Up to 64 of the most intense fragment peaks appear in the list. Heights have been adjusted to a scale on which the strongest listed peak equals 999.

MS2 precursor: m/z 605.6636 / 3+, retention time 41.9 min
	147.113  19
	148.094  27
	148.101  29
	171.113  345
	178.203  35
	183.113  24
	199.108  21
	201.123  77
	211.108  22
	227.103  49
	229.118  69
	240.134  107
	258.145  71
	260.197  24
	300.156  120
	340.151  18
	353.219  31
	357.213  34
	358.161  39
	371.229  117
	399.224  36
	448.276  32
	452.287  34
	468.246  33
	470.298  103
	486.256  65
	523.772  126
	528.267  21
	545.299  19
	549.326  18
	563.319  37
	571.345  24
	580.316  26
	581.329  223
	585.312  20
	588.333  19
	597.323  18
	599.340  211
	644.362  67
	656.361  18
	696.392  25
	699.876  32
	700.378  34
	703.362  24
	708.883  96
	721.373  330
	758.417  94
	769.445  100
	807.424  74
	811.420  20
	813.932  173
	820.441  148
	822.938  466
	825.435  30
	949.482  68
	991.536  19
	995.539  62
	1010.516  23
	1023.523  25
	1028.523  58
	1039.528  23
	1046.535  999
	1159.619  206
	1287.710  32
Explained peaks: 147.113 [y1] | 260.197 [y2] | 448.276 [y4] | 549.326 [y5] | 721.373 [y7] | 820.441 [y8] | 949.482 [y9] | 1046.535 [y10] | 523.772 [y10^2+] | 1159.619 [y11] | 580.316 [y11^2+] | 1287.710 [y12] | 644.362 [y12^2+] | 708.883 [y13^2+] | 758.417 [y14^2+] | 822.938 [y15^2+] | 171.113 [b2] | 300.156 [b3] | 399.224 [b4] | 528.267 [b5] | 656.361 [b6] | 769.445 [b7] | 995.539 [b9] | 588.333 [y6-18] | 703.362 [y7-18] | 1028.523 [y10-18] | 699.876 [y13-18^2+] | 813.932 [y15-18^2+] | 371.229 [a4] | 199.108 [int. PE-28] | 201.123 [int. VE-28] | 211.108 [int. VE-18] | 227.103 [int. PE] | 229.118 [int. VE] | 240.134 [int. EK-18] | 258.145 [int. EK] | 340.151 [int. EVE-18] | 357.213 [int. VEK] | 358.161 [int. EVE] | 470.298 [int. VEKL] | 486.256 [int. EVEK] | 700.378 [y13-18^2+ isotope]
Shortlist:
1. AVEVEKLPEVDGTSTLK [0.99]
Modified residues: none | Calculated mass: 1813.9673 Da | Precursor mass error: +0.9 ppm | Source protein: Beta-amylase (LOC112274906, A9SUV8) | Protein positions: 76-92 | Neutral mass: 1813.969 Da | Residues whose order the peaks leave open: A1-V2, D11-G12, S14-T15

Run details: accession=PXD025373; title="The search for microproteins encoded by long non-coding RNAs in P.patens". Sample: Physcomitrium patens. Sample conditions: material: gametophore; extract: endogenous peptides. The samples were not digested with a protease. Instrument used: Q Exactive HF. Fragmentation used: HCD.